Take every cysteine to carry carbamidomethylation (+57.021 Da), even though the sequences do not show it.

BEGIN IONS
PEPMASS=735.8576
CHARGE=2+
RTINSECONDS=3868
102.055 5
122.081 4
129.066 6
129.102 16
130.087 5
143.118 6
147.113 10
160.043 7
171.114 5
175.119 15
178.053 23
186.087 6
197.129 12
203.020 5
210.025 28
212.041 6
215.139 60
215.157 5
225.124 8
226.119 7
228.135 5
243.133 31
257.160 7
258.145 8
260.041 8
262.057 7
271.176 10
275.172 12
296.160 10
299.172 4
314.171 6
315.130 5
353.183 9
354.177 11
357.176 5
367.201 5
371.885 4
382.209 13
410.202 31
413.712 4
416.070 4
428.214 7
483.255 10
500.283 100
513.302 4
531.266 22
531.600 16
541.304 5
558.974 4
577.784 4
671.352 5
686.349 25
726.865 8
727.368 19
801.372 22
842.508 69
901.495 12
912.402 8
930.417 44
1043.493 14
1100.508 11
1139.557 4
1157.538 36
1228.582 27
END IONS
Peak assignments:
147.113  y1+
275.172  y2+
500.283  y4+
686.349  y6+
801.372  y7+
930.417  y8+
1043.493  y9+
1100.508  y10+
1157.538  y11+
1228.582  y12+
243.133  b2+
314.171  b3+
428.214  b5+
541.304  b6+
129.102  y1-H2O+
130.087  y1-NH3+
257.160  y2-H2O+
258.145  y2-NH3+
483.255  y4-NH3+
912.402  y8-H2O+
225.124  b2-H2O+
296.160  b3-H2O+
353.183  b4-H2O+
410.202  b5-H2O+
102.055  a1+
215.139  a2+
513.302  a6+
129.066  internal-AG
143.118  internal-GL-CO
171.114  internal-GL
186.087  internal-AGG
226.119  internal-PQ
228.135  internal-GGL
299.172  internal-LAGG
354.177  internal-PQQ
357.176  internal-GGLE
Candidates: {"ELAGGLEDGEPQQK": "secure"}
Calculated monoisotopic mass: 1469.6998 Da
Precursor mass error: +0.6 ppm
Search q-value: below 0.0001
Order not fixed by the main ion series: E1-L2, G9-E10, P11-Q12

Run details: Species in the dataset: Homo sapiens and Mus musculus. Digestion protease: trypsin. The measurements were made on Q Exactive.